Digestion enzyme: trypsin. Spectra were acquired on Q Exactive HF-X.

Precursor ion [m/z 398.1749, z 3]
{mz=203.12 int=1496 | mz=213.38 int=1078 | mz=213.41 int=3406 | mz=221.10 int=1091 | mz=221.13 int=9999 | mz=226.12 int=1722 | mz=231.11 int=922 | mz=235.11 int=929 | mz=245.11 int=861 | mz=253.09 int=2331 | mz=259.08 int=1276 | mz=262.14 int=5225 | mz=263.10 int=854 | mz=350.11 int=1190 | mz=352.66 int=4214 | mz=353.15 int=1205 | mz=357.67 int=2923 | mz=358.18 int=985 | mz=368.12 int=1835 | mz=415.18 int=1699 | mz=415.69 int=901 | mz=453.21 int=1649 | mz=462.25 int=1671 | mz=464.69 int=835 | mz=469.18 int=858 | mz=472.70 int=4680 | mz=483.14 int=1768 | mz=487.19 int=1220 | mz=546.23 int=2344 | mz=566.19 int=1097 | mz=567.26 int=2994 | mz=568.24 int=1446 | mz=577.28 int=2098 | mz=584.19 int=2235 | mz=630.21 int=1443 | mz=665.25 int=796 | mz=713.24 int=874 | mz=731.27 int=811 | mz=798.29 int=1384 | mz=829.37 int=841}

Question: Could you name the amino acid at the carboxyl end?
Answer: The residue is lysine (K).

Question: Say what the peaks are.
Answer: 221.13 a2 | 231.11 b2-18 | 245.11 y2-17 | 253.09 internal DH | 262.14 y2 | 263.10 internal FD | 357.67 y6^2+ | 368.12 internal DDH | 415.18 y7^2+ | 453.21 internal HDTV | 462.25 y4 | 472.70 y8^2+ | 546.23 y9^2+ | 577.28 y5 | 713.24 b6-18 | 731.27 b6 | 829.37 y7

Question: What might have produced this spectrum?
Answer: TFDDHDTVDK
Assignment confidence: 99%

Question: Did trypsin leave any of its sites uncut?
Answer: The peptide contains none.

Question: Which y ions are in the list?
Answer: y2, y4, y5, y6, y7, y8 and y9.

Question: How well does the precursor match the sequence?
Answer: Error -1.3 ppm vs. calculated m/z 398.1754.